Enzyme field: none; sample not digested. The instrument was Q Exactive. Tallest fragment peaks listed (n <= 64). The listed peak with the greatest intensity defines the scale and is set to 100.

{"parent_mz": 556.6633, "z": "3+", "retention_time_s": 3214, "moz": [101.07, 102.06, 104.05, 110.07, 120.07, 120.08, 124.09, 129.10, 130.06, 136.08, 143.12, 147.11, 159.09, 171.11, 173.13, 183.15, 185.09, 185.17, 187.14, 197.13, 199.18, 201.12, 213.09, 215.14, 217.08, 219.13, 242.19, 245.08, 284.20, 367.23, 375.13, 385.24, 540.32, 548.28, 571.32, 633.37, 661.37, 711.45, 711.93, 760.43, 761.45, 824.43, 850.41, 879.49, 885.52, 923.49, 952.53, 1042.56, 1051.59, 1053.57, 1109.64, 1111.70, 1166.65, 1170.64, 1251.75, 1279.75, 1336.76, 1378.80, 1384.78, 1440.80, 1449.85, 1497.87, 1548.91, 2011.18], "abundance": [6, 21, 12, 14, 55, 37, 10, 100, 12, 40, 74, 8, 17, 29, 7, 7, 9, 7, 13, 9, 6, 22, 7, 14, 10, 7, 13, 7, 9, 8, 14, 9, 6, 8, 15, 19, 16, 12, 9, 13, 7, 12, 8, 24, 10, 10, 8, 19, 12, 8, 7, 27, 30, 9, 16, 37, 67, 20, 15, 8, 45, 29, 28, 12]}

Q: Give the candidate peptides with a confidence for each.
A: GILTLKYPIEHGIIT [0.99]

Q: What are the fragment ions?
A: 120.07 is y(1), 540.32 is y(5), 879.49 is y(8), 1042.56 is y(9), 1384.78 is y(12), 1497.87 is y(13), 171.11 is b(2), 284.20 is b(3), 385.24 is b(4), 633.37 is b(11)²⁺, 1548.91 is b(14), 102.06 is y(1)-H2O, 215.14 is y(2)-H2O, 367.23 is b(4)-H2O, 143.12 is a(2), 110.07 is imm(H), 136.08 is imm(Y)

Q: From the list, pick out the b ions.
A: b2, b3, b4, b11 and b14.

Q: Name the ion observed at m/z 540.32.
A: m/z: 540.32 | Ion: y(5) | Description: the last 5 residues (HGIIT), charge 1+